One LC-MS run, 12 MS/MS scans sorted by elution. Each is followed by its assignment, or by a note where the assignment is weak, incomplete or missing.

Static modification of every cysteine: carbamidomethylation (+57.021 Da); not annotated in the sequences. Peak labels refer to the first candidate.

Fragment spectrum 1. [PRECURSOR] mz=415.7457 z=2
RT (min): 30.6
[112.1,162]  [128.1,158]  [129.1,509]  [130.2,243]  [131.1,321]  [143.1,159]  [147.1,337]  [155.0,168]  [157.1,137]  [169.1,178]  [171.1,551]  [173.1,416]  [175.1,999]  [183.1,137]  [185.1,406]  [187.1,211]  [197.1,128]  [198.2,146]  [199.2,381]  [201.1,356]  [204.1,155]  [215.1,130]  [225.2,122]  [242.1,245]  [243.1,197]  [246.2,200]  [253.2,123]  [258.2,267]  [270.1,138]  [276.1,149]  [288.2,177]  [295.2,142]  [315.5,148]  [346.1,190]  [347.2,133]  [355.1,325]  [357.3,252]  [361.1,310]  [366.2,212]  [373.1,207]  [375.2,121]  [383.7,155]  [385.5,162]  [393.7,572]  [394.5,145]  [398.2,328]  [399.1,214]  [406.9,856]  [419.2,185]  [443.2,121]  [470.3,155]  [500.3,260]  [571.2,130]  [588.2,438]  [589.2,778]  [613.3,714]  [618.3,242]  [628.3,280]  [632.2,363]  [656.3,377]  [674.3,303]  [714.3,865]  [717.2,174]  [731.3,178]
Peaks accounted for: 175.1 is y1 +R | 361.1 is y3 +VS | 588.2 is y5 +RA | 717.2 is y6 +E | 470.3 is b4 | 656.3 is b6 +VS | 157.1 is y1-H2O | 215.1 is a2 | 406.9 is precursor-H2O^2
Rank 1: IERAVSR, probability 35%

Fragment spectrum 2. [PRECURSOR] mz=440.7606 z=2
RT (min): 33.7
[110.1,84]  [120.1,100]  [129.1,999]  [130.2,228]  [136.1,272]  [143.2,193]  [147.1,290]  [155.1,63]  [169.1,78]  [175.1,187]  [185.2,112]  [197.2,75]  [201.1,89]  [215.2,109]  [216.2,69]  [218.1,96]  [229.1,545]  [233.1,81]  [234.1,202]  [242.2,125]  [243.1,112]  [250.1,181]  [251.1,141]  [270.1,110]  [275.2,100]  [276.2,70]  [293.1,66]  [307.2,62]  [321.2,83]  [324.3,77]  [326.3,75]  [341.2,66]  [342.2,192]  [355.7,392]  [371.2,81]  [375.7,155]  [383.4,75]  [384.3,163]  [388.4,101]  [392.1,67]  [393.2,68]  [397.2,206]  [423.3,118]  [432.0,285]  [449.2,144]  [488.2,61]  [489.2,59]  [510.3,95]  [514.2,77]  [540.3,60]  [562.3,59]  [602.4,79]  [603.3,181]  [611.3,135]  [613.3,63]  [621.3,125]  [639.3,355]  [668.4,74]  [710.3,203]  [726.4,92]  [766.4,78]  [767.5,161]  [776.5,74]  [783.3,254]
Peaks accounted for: 147.1 is y1 +K | 234.1 is y2 +S | 397.2 is y3 +Y | 510.3 is y4 +I | 639.3 is y5 +E | 767.5 is y6 +K | 384.3 is y6^2 | 242.2 is b2 +LK | 371.2 is b3 +E | 129.1 is y1-H2O | 621.3 is y5-H2O | 136.1 is immonium Y
Rank 1: LKEIYSK, probability 95%
PTMs: none
Share of listed intensity explained: 32%

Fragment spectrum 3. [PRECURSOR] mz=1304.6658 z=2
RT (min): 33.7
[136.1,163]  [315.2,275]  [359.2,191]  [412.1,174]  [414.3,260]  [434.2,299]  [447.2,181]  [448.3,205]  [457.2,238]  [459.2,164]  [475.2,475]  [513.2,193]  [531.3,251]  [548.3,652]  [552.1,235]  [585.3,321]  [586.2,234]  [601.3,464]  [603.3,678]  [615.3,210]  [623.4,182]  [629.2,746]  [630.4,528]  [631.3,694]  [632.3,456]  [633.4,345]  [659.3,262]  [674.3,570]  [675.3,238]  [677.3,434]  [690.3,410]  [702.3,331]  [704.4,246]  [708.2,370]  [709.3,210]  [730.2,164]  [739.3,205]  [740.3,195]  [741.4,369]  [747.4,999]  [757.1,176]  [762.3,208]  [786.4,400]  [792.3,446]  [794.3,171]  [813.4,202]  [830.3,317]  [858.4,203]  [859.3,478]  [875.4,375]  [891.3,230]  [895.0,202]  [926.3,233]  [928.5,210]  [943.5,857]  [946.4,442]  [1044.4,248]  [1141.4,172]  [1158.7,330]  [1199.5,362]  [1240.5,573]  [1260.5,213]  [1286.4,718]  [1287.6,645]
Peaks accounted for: nothing assigned
Rank 1: not identified

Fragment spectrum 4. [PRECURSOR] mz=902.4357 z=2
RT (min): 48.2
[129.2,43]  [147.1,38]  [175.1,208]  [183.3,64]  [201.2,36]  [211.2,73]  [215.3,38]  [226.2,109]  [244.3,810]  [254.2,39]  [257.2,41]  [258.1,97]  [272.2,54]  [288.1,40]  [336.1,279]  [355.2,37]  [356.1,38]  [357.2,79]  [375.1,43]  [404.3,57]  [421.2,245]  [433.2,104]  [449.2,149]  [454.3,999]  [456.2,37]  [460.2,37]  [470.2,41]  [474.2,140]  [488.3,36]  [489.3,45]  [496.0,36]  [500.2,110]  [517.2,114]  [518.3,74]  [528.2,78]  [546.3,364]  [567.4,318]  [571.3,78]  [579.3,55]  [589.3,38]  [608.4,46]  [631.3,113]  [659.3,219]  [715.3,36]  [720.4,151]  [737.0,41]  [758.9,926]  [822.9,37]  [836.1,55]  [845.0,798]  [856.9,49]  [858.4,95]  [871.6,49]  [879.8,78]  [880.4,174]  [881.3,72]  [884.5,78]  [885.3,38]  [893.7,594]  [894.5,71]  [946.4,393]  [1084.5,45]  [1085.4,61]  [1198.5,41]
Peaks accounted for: nothing assigned
Rank 1: none found

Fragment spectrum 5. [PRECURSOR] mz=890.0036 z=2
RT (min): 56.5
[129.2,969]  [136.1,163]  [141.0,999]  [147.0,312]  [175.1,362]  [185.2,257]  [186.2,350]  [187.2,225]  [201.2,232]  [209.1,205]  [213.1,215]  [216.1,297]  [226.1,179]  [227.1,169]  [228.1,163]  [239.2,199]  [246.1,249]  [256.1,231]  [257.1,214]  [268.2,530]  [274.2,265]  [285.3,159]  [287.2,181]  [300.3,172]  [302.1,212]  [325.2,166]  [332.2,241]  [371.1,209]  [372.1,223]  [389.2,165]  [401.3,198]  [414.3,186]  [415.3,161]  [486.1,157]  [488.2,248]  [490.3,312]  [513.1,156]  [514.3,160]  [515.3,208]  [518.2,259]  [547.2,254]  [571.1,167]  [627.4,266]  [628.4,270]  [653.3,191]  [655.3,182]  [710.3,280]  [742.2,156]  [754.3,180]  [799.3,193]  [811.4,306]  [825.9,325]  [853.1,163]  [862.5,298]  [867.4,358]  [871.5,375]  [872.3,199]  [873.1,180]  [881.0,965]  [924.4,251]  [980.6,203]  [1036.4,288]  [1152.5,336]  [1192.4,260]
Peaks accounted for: nothing assigned
Rank 1: no reliable match

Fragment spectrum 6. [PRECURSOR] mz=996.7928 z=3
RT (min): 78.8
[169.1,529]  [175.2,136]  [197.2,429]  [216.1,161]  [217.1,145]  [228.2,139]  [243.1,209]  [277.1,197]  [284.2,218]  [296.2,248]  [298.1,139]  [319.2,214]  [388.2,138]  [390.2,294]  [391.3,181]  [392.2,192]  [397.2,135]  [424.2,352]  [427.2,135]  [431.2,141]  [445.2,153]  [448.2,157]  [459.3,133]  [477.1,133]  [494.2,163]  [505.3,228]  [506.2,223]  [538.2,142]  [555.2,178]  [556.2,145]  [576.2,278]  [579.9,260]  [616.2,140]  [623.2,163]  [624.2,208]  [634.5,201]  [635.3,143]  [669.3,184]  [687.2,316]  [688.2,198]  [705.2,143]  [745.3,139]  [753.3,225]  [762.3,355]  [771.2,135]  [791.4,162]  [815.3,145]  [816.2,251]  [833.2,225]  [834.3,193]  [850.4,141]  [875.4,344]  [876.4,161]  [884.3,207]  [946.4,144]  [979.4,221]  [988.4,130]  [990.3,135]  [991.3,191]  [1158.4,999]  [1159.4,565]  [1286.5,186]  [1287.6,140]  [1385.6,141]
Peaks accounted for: nothing assigned
Rank 1: unassigned

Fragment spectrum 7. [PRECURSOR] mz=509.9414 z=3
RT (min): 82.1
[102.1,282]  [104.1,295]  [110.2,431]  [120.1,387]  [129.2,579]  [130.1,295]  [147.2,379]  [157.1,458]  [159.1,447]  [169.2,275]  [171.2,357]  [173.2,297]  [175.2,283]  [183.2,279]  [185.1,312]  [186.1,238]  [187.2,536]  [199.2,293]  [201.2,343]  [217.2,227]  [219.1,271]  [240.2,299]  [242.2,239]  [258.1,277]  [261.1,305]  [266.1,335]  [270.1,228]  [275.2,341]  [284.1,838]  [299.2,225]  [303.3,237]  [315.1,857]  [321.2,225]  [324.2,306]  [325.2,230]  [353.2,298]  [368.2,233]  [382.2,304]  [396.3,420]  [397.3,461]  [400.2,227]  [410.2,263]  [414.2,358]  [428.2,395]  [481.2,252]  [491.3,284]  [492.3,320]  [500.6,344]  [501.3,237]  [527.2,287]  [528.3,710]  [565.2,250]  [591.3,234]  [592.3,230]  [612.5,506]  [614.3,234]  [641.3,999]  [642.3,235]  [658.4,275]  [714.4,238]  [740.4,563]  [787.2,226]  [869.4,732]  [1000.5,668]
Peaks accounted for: nothing assigned
Rank 1: no reliable match

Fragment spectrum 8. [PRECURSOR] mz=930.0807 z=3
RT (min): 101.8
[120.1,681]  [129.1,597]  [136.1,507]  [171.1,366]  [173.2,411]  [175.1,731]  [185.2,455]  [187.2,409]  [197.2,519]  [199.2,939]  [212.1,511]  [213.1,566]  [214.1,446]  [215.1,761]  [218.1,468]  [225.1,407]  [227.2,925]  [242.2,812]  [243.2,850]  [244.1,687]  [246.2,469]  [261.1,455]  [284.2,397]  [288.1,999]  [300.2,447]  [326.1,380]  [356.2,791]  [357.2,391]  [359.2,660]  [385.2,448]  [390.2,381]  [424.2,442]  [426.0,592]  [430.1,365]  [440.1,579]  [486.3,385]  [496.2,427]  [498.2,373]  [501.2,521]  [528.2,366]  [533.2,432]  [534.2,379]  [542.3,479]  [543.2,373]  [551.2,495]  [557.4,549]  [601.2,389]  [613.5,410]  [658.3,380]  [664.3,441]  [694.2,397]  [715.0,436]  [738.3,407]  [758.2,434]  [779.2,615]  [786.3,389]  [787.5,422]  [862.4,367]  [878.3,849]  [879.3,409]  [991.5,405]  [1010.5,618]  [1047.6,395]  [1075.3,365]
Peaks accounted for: nothing assigned
Rank 1: not identified

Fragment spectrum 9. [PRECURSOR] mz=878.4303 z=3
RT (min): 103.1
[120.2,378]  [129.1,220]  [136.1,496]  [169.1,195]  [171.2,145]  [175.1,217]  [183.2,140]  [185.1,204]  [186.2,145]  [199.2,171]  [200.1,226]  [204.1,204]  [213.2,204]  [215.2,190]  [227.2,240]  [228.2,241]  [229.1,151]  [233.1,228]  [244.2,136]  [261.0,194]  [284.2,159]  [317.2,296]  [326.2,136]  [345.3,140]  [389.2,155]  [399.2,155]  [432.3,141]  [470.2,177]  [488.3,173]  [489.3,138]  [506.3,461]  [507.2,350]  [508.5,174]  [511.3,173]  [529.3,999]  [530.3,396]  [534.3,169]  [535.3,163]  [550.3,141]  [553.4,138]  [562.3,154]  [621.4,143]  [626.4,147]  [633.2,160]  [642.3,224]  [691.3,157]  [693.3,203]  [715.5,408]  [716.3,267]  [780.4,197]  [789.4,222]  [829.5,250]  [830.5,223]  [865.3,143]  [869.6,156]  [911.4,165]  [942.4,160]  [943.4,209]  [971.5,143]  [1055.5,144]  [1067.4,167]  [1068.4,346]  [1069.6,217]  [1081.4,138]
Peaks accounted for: nothing assigned
Rank 1: not identified

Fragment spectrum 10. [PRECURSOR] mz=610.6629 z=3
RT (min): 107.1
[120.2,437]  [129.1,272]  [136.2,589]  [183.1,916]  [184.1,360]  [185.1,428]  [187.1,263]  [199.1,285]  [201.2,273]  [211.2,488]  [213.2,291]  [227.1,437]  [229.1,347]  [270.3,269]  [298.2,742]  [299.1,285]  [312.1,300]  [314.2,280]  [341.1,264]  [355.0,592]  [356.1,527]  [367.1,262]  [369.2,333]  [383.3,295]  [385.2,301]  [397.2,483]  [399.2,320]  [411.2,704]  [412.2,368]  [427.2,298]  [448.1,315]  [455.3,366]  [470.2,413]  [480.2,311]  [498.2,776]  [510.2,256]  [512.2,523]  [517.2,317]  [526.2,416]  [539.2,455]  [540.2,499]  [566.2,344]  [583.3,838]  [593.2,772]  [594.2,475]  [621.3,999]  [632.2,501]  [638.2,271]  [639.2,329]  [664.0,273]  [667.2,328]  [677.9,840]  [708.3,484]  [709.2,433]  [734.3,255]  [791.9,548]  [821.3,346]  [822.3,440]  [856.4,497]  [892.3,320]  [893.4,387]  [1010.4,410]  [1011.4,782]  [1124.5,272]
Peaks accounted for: nothing assigned
Rank 1: none found

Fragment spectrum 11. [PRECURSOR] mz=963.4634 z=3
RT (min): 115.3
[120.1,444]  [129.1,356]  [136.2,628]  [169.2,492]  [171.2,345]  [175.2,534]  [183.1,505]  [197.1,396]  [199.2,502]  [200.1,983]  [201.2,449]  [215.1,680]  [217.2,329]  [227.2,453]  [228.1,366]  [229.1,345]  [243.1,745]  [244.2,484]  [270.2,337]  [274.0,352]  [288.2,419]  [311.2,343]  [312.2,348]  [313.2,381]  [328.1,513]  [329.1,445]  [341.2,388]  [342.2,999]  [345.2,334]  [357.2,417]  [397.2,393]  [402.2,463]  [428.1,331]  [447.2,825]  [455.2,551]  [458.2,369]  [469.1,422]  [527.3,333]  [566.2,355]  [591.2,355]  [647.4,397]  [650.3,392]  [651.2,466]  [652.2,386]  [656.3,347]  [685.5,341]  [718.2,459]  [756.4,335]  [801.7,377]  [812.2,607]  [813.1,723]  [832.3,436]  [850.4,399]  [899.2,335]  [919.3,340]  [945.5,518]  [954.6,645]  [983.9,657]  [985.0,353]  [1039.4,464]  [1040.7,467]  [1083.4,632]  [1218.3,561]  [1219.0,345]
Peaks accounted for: nothing assigned
Rank 1: unidentified

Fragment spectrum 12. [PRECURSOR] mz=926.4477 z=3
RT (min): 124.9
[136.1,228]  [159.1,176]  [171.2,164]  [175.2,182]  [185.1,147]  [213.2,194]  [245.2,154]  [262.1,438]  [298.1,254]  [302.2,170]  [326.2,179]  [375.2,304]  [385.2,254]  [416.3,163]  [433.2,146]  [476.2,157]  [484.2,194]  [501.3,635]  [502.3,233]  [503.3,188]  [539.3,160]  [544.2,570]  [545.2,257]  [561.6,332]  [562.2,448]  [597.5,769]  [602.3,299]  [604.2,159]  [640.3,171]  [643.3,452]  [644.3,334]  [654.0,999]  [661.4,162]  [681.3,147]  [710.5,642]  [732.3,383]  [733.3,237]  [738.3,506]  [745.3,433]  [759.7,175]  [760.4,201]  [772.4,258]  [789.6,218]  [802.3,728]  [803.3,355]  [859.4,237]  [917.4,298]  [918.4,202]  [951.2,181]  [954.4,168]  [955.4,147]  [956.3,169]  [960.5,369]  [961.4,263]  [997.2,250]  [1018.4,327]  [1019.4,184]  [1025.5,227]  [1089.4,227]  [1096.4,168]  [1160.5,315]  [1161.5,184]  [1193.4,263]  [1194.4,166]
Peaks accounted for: nothing assigned
Rank 1: unassigned

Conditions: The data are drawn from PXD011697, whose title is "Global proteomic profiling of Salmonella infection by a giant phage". Sample: Salmonella phage SPN3US. Experimental condition: material: cells; medium: M9CA medium with glucose. The digestion used trypsin. Mass spectrometer used: Orbitrap Fusion Lumos. Low-resolution MS/MS; allow 0.5 m/z on fragment masses.